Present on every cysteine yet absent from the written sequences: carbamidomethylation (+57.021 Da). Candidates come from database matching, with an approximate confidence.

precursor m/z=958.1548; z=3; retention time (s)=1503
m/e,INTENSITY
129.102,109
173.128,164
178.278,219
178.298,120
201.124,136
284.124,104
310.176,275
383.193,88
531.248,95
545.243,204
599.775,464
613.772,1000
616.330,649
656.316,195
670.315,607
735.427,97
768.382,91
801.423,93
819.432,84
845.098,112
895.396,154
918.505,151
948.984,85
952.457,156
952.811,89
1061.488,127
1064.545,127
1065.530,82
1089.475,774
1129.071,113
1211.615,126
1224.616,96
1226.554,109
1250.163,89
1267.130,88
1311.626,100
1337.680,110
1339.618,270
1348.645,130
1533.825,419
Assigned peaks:
y1-H2O	129.10
internal LS-CO	173.13
internal LS	201.12
internal PGE	284.12
internal VPGE	383.19
b9^2+	545.24
b10^2+	613.77
y6	616.33
b11^2+	670.32
b13^2+	768.38
b7	895.40
a9	1061.49
b9	1089.48
b20^2+	1129.07
y23^2+	1211.62
y12	1224.62
b10	1226.55
b24-NH3^2+	1311.63
b11	1339.62
y15	1533.83
Candidate: RYMELSDGHHIPVLGFGTFVPGEVSK
Reliability: very likely
Modifications: none | Chemical formula: C131H198N34O37S | Calculated mass: 2871.4378 Da | Precursor mass error: +1.7 ppm | Share of listed intensity explained: 66% | Bonds covered: 8 of 25 | From protein: Aldo-keto reductase family 1, member C-like (Akr1cl, Q3UXL1) | Stretches of unproven order: R1-M3, E4-D7, G8-H9, P12-V13, G15-V20, P21-K26

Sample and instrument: The sample was sourced from Mus musculus. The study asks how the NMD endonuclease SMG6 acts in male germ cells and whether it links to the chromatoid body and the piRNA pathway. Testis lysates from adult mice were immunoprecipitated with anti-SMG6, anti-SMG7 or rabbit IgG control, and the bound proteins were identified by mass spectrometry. Proteins were subjected to digestion with trypsin. Instrument: LTQ Orbitrap Elite, HCD.